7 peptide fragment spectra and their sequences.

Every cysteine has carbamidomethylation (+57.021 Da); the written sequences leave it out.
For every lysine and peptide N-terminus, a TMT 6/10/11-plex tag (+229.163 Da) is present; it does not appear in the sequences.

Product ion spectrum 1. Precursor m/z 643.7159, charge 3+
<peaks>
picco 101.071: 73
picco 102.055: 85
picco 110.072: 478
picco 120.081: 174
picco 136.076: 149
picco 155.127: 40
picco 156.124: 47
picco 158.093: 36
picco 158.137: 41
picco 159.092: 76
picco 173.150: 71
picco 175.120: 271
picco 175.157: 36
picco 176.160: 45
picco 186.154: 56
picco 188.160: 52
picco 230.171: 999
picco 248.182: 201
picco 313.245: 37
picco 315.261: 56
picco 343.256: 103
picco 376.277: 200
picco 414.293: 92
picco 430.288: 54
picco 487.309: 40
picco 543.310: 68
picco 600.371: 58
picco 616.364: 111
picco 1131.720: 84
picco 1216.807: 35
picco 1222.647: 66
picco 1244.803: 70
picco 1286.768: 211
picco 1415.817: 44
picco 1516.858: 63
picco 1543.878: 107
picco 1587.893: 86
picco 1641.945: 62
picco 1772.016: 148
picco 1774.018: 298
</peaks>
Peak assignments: 101.071 = imm(Q), 102.055 = imm(E), 158.093 = y1-17, 159.092 = imm(W), 175.120 = y1, 230.171 = cleaved tag, 315.261 = a1, 343.256 = b1, 414.293 = b2, 600.371 = b3, 1641.945 = b10
Candidate: LAWQAEKEQVIR
Reliability: 90%
Runners-up: n/a

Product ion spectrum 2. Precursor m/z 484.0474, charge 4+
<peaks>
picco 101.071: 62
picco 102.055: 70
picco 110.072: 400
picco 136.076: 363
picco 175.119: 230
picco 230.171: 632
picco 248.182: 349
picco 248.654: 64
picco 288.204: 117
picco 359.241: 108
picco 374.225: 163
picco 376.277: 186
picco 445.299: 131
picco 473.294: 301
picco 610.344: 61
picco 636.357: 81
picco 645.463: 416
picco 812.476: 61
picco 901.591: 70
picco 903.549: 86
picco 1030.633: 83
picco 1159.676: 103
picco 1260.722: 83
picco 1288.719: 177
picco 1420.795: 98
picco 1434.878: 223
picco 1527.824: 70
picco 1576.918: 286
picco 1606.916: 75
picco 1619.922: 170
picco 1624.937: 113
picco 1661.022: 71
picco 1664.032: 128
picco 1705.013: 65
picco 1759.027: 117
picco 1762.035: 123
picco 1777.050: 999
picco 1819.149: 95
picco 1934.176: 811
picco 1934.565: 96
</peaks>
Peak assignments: 101.071 = imm(Q), 102.055 = imm(E), 230.171 = cleaved tag, 376.277 = y1, 636.357 = b7-17^2, 645.463 = y3, 1159.676 = b6, 1260.722 = a7, 1288.719 = b7
Candidate: LEQKSDELRK
Reliability: 90%
Runners-up: n/a

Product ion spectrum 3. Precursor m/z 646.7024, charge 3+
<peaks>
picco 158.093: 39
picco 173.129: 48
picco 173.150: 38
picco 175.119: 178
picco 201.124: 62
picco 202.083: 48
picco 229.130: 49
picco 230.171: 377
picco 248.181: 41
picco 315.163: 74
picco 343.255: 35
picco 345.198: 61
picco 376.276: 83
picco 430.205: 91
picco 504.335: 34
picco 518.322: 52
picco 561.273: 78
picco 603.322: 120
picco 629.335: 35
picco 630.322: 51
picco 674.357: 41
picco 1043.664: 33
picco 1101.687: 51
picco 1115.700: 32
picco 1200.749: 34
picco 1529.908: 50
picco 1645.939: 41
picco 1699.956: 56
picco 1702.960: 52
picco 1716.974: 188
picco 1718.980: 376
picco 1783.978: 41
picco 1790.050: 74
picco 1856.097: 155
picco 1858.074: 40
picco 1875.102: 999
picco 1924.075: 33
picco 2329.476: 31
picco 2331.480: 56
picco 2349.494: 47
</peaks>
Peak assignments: 230.171 = cleaved tag, 345.198 = b1, 376.276 = y1, 504.335 = y2, 561.273 = b3, 674.357 = b4, 1200.749 = y6-64, 1529.908 = y9-64
Candidate: DSEIM[+15.9949]QQKQK
Reliability: 90%
Runners-up: n/a

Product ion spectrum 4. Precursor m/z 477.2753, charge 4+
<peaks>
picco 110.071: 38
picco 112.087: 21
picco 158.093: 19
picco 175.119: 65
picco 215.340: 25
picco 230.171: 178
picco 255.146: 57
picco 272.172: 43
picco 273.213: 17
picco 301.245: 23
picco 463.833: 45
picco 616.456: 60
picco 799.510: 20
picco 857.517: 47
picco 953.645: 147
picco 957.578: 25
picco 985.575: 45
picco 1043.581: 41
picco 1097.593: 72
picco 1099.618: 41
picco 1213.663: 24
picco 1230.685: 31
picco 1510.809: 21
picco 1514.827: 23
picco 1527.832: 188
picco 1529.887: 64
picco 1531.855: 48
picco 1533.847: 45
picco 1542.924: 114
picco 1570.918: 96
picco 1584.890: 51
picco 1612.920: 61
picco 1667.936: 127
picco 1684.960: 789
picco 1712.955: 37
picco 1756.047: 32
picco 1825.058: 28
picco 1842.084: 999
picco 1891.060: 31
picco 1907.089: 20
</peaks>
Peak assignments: 112.087 = imm(R-17), 158.093 = y1-17, 175.119 = y1, 230.171 = cleaved tag, 255.146 = y2-17, 272.172 = y2, 799.510 = b3-64, 857.517 = y5, 985.575 = b5-64, 1043.581 = y7, 1099.618 = b6-64, 1213.663 = b7-64, 1529.887 = y9, 1570.918 = b8-64
Candidate: M[+15.9949]KEGENNKPR
Reliability: 90%
Runners-up: n/a

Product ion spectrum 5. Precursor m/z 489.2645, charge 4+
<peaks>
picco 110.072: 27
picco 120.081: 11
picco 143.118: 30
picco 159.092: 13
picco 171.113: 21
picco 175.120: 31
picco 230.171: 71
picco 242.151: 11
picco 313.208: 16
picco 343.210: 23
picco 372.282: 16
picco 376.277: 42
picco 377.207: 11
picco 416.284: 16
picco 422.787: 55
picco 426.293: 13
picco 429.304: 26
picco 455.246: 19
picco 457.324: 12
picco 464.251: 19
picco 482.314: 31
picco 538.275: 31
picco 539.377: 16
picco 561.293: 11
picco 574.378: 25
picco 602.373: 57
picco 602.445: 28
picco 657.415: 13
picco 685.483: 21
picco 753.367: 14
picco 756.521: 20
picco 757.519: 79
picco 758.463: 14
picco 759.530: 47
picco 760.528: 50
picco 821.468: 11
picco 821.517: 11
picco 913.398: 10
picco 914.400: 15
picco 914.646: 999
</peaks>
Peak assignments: 110.072 = imm(H), 175.120 = y1, 230.171 = cleaved tag, 538.275 = y4, 574.378 = a4, 602.373 = b4, 753.367 = y6, 758.463 = b6, 913.398 = y7
Candidate: TTGLVGLAVCNTPHER
Reliability: 90%
Runners-up: n/a

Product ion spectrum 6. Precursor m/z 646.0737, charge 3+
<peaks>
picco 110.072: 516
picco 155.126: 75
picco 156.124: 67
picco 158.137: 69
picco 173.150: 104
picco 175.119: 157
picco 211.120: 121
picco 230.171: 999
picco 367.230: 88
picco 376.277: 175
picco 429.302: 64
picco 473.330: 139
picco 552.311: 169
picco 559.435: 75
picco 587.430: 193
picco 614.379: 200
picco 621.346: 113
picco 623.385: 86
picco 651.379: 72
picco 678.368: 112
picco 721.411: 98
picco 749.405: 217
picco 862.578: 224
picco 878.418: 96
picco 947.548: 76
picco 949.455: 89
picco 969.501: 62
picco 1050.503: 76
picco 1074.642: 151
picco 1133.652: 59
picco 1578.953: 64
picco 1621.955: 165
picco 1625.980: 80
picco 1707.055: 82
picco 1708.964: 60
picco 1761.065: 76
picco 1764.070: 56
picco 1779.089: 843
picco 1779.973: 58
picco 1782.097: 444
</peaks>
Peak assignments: 230.171 = cleaved tag, 376.277 = y1, 559.435 = a1, 587.430 = b1, 862.578 = y3, 1074.642 = b5
Candidate: KIMQDKEK
Reliability: 90%
Runners-up: n/a

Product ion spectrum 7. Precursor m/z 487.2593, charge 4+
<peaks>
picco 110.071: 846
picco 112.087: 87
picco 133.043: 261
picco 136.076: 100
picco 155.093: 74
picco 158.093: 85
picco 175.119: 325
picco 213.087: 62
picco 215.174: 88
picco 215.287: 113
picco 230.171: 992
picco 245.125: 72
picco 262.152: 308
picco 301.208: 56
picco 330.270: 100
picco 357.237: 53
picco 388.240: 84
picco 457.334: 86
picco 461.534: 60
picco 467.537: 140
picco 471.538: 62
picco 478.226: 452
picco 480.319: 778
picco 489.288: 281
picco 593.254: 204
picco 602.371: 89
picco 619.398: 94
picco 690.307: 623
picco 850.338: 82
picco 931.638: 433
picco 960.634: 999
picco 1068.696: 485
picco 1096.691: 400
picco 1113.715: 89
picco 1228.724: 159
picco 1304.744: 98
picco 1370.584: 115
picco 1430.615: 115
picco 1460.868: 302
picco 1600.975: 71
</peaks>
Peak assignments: 110.071 = imm(H), 112.087 = imm(R-17), 133.043 = imm(C(cam)), 158.093 = y1-17, 175.119 = y1, 213.087 = int. PD, 230.171 = cleaved tag, 245.125 = y2-17, 262.152 = y2, 301.208 = b1, 388.240 = b2, 478.226 = y4, 480.319 = b5^2, 489.288 = b3, 593.254 = y5, 602.371 = b4, 690.307 = y6, 850.338 = y7, 1068.696 = a6, 1096.691 = b6
Candidate: ASTIKHCPDSESR
Reliability: 99%
Runners-up: n/a

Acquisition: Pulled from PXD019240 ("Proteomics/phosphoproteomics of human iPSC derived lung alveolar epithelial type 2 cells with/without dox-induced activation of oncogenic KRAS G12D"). Taxon: Homo sapiens. The sample was digested using trypsin. MS/MS acquired on Q Exactive HF-X. Charge deconvolution was applied to those fragments whose charge was readable.